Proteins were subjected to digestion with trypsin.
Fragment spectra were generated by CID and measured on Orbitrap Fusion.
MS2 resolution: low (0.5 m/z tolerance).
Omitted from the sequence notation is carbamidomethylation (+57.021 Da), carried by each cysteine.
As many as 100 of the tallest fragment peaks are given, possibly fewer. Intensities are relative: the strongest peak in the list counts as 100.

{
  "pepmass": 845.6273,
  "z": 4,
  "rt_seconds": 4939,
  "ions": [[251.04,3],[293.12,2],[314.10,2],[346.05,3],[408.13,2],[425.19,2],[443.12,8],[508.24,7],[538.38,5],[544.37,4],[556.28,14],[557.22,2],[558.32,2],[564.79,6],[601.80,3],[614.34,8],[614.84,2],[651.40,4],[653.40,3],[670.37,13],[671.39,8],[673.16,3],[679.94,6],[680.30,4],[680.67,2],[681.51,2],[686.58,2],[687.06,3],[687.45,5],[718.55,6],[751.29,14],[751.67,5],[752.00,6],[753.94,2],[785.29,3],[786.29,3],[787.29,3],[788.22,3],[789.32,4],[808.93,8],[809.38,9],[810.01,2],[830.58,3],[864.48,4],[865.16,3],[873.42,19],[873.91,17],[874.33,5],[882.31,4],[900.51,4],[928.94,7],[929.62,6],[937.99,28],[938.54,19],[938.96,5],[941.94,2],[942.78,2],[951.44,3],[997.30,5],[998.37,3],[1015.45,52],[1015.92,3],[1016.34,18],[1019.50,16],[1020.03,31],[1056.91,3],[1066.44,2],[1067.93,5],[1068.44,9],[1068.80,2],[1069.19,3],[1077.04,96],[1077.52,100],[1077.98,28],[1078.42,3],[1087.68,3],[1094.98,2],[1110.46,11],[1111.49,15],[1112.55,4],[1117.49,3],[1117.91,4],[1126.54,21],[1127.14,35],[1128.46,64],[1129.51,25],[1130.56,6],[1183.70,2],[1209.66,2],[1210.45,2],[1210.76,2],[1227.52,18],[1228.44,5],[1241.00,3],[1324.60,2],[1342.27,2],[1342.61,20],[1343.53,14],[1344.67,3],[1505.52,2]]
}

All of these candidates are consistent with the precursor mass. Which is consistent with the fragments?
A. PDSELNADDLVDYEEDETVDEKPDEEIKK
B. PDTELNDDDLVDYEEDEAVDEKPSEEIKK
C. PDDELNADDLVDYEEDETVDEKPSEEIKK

PDTELNDDDLVDYEEDEAVDEKPSEEIKK, listed as B. Per candidate, the matched b and y ions number 5 for A, 32 for B and 8 for C.

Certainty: 98%
Fragment ions:
314.10	b3
443.12	b4
544.37	y9^2
556.28	b5
557.22	b5 M+1
601.80	y10^2
614.34	b11^2
651.40	y11^2
653.40	b6-NH3
670.37	b6
671.39	b6 M+1
751.29	y13^2 or y19^3
785.29	b7
808.93	y14^2 or b14-H2O^2
830.58	y7
873.42	y15^2 or b15-H2O^2
900.51	b8
937.99	y16^2
1015.45	b9
1019.50	y17^2
1068.44	y18-NH3^2 or y18-H2O^2
1077.04	y18^2
1087.68	y9
1110.46	b10-H2O
1111.49	b10-NH3
1112.55	b10-NH3 M+1
1126.54	y19^2
1128.46	b10
1129.51	b10 M+1
1209.66	b11-H2O
1227.52	b11
1228.44	b11 M+1
1342.61	b12
1343.53	b12 M+1